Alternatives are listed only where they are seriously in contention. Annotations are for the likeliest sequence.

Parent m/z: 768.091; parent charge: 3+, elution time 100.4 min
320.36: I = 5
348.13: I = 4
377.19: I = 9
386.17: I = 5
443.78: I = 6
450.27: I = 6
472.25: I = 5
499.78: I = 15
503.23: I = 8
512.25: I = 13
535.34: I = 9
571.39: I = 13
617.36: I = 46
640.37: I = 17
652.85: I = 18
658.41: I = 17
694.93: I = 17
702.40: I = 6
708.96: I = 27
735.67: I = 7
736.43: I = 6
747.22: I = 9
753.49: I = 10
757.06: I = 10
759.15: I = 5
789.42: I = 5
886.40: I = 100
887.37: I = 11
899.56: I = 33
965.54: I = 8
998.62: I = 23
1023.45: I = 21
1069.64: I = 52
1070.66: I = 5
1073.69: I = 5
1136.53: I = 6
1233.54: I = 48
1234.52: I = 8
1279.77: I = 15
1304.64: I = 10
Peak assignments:
443.78 y7 2+
450.27 b6 2+
472.25 b2
499.78 b7 2+
512.25 y8 2+
535.34 b8 2+
571.39 b3
617.36 y10 2+
640.37 b4-H2O or b10 2+
652.85 y11 2+
658.41 b4
702.40 y12 2+
708.96 b11 2+
753.49 b5-H2O
789.42 y6
886.40 y7
887.37 y7 isotope
899.56 b6
965.54 b15 2+
998.62 b7
1023.45 y8
1069.64 b8
1070.66 b8 isotope
1136.53 y9
1233.54 y10
1234.52 y10 isotope
1279.77 b10
1304.64 y11
Proposed sequence: (tmt)-EIVSLQVAPLHPC(cam)QQPTR
Posterior probability: 0.99
Formula: C98[13C]4H169N28[15N]O29S
Calculated monoisotopic mass: 2301.2466 Da
Matched intensity: 86%
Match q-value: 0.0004
Protein match: F-box only protein 41 (FBXO41, Q8TF61)
Observed mass: 2301.251 Da
Residues whose order the peaks leave open: E1-I2, L5-Q6, C13-Q15, P16-R18

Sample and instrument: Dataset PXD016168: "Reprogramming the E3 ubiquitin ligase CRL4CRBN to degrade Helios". Derived from Homo sapiens. enzyme=trypsin. Spectra were recorded on Orbitrap Fusion Lumos using CID fragmentation. Fragment masses are of low resolution, good to about 0.5 m/z.